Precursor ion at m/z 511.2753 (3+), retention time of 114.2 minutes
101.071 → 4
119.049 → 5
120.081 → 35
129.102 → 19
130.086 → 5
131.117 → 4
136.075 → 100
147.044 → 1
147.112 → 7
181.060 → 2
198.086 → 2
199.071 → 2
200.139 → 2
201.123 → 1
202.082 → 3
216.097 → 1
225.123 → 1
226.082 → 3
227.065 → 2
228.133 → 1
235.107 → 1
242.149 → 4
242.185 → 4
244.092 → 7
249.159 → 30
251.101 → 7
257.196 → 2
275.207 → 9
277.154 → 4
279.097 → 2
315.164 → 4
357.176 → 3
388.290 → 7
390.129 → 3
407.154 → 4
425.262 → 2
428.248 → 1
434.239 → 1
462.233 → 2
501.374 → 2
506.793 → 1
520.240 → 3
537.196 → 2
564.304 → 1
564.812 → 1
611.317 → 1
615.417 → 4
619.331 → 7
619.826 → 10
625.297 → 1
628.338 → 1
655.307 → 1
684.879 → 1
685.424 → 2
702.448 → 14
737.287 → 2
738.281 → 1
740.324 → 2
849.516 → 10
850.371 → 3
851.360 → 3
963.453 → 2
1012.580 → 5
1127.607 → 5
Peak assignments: {"147.11": "y1", "275.21": "y2", "388.29": "y3", "501.37": "y4", "615.42": "y5", "702.45": "y6", "849.52": "y7", "425.26": "y7++", "1012.58": "y8", "506.79": "y8++", "1127.61": "y9", "564.30": "y9++", "628.34": "y10++", "684.88": "y11++", "277.15": "b2", "520.24": "b4", "129.10": "y1-H2O", "130.09": "y1-NH3", "257.20": "y2-H2O", "685.42": "y6-NH3", "619.33": "y10-H2O++", "619.83": "y10-NH3++", "249.16": "a2", "200.14": "int(NI-CO)", "202.08": "int(SN)", "216.10": "int(QD-CO)", "228.13": "int(NI)", "235.11": "int(FS)", "242.15": "int(LQ)", "242.19": "int(LK)", "244.09": "int(QD)", "251.10": "int(DY-CO)", "279.10": "int(DY)", "315.16": "int(SNI)", "357.18": "int(LQD)", "407.15": "int(QDY)", "428.25": "int(SNIL)", "462.23": "int(FSNI)", "101.07": "imm. Q", "120.08": "imm. F", "136.08": "imm. Y"}
Sequences that fit:
- YLQDYFSNILKK - 99%
Elemental formula: C73H110N16O20
Monoisotopic mass: 1530.8082 Da
Precursor error: -2.7 ppm
Backbone bonds with an ion: 11 of 11
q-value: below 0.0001
Order taken from the database: none

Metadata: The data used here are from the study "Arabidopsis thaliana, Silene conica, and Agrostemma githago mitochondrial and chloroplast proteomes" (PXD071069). The peptides result from digestion with trypsin. MS/MS on Q Exactive HF, fragmentation by HCD.